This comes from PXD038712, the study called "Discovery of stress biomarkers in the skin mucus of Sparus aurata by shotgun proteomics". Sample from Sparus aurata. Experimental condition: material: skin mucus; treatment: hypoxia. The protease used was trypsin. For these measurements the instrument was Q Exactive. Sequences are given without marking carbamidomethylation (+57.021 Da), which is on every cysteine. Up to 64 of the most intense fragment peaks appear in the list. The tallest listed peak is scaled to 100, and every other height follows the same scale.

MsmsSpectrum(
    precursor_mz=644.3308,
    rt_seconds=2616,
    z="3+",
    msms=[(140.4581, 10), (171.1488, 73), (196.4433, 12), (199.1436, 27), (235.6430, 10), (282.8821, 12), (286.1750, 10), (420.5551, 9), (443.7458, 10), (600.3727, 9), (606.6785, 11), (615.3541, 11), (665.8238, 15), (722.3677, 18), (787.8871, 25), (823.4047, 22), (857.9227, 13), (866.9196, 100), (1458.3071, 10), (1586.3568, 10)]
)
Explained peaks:
y6 615.35
y8²⁺ +DR 443.75
y12²⁺ 665.82
y13²⁺ +I 722.37
y14²⁺ +M 787.89
y15²⁺ +A 823.40
y16²⁺ +S 866.92
b2 +VV 199.14
b3 +S 286.18
y16-H2O²⁺ 857.92
a2 171.15
Proposed sequence: VVSAMINSQDDRGVVQGR [probable, 90%]
Modified residues: none; Elemental formula: C78H135N27O28S; Calculated mass: 1929.9691 Da; Intensity explained: 78%; Bond coverage: 7 of 17; From protein: Protein-glutamine gamma-glutamyltransferase 2 (A0A671URP0); Protein positions: 228-245; Species: Sparus aurata; Order not fixed by the main ion series: N7-D10, D11-R12, G13-R18